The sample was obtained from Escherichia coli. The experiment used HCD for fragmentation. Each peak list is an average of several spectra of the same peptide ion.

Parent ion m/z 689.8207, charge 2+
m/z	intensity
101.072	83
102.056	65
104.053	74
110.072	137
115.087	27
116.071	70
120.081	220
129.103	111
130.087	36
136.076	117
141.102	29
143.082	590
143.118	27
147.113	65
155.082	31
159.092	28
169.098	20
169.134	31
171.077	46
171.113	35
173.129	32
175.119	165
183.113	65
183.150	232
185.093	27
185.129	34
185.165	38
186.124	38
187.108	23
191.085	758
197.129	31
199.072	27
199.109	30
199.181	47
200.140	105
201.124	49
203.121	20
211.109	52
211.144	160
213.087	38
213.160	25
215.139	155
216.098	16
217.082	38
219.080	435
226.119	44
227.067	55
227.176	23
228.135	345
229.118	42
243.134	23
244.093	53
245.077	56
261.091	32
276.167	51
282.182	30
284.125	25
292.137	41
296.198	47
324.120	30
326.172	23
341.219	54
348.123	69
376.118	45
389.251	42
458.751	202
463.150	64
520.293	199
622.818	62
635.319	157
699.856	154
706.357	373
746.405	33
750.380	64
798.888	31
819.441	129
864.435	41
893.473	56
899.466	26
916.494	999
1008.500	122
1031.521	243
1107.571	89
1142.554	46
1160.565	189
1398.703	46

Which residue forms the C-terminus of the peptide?
Arginine [R].

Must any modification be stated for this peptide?
Yes, as follows: deamidation on Q3.

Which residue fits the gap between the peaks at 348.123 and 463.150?
The distance between the peaks is 115.027, which fits the residue mass of aspartate (D), 115.027.

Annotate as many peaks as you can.
104.053 imm(M)
175.119 y1+
183.150 int PI-CO
185.093 int DP-CO
185.129 int IA
191.085 a2+
197.129 int LT-H2O
211.144 int PI
213.087 int DP
215.139 int LT
217.082 int Q(deam)D-CO
219.080 b2+
245.077 int Q(deam)D
261.091 int MQ(deam)
276.167 y2+
282.182 int PIA
326.172 int DPI
348.123 b3+
376.118 int MQ(deam)D
389.251 y3+
458.751 y8++
463.150 b4+
520.293 y4+
635.319 y5+
706.357 y6+
819.441 y7+
899.466 y8-NH3+
916.494 y8+
1031.521 y9+
1142.554 y10-H2O+
1160.565 y10+

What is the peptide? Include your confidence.
SMQ(deam)DPIADMLTR
Match confidence: secure, 99%

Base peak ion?
The peak at m/z 916.494 belongs to y8+, i.e. the last 8 residues (PIADMLTR), charge 1+.

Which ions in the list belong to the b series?
b2, b3 and b4.

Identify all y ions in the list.
y1, y2, y3, y4, y5, y6, y7, y8, y9 and y10.